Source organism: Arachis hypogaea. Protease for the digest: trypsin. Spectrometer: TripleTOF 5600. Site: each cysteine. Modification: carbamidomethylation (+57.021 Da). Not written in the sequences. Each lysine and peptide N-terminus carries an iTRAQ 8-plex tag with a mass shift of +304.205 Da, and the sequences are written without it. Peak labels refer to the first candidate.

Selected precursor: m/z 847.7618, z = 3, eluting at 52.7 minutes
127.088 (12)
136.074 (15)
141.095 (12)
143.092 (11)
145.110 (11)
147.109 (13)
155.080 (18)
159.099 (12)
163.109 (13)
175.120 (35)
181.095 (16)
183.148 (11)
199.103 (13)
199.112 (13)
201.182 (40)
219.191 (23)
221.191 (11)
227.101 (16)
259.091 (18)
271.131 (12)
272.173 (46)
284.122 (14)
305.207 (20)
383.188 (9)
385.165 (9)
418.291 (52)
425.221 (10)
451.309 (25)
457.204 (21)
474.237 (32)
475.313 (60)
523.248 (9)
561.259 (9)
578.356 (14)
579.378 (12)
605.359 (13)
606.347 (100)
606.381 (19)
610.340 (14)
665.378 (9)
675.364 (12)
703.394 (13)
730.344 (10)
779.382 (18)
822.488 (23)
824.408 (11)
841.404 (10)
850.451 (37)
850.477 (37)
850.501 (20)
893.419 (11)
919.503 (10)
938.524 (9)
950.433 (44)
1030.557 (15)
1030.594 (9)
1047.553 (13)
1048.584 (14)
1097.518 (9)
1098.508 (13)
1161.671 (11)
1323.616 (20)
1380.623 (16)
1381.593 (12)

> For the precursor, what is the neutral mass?
2540.264 Da, which is the difference m/z − 1.00728 multiplied by 3.

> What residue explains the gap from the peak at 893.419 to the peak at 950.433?
The gap comes to 57.014. The residue that fits is glycine (G), residue mass 57.021.

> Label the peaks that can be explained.
175.120: y1; 474.237: y4; 779.382: y7; 893.419: y8; 950.433: y9; 1097.518: y10; 1323.616: y12; 1380.623: y13; 418.291: b1; 475.313: b2; 606.347: b3; 850.477: b5; 1048.584: b7; 1161.671: b8; 457.204: y4-NH3; 1030.557: b7-H2O; 578.356: a3; 822.488: a5

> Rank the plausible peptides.
LGMPFPTIGPEFGNFGTPSDR
Assignment confidence: high
Other possibilities: none close

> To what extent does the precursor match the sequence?
Calculated m/z: 847.7632; error: -1.6 ppm.

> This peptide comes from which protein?
ELYS-like domain-containing protein (Ahy_Scaffold1g107096, A0A444WUK4), residues 755 to 775.

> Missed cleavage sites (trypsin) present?
Missed sites: 0.

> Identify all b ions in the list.
b1, b2, b3, b5, b7 and b8.